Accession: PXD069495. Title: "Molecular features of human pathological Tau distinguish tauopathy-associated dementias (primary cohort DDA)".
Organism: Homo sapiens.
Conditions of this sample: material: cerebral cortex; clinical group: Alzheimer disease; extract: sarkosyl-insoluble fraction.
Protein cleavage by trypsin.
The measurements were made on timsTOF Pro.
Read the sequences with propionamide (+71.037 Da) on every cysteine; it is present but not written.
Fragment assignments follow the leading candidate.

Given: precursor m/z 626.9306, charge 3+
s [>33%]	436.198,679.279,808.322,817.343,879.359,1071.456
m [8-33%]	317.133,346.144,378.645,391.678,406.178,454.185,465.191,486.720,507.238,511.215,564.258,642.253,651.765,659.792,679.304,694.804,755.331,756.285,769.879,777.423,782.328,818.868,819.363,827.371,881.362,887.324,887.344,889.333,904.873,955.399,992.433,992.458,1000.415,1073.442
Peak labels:
ion	m/z
y3 +SCR	436.198
y4 +A	507.238
y5 +G	564.258
y6 +D	679.279
y7 +E	808.322
y8 +A	879.359
y9 +L	992.458
y13 2+	694.804
y15 2+ +AC	817.343
b3 +ACA	317.133
b7	756.285
b7 2+	378.645
b8 +M	887.324
b9 +L	1000.415
b10 +A	1071.456
int. ACAH	454.185
What it could be:
#1 ACACAHGMLAEDGASCR: confident
Modifications: only the fixed ones
Chemical formula: C72H119N25O26S4
Error: +3.1 ppm
Intensity explained: 61%
Backbone bonds with an ion: 11 of 16
From protein: Prolow-density lipoprotein receptor-related protein 1 (LRP1, Q07954)
Measured neutral mass: 1877.770 Da
Order taken from the database: A1-C2, A5-G7, S15-R17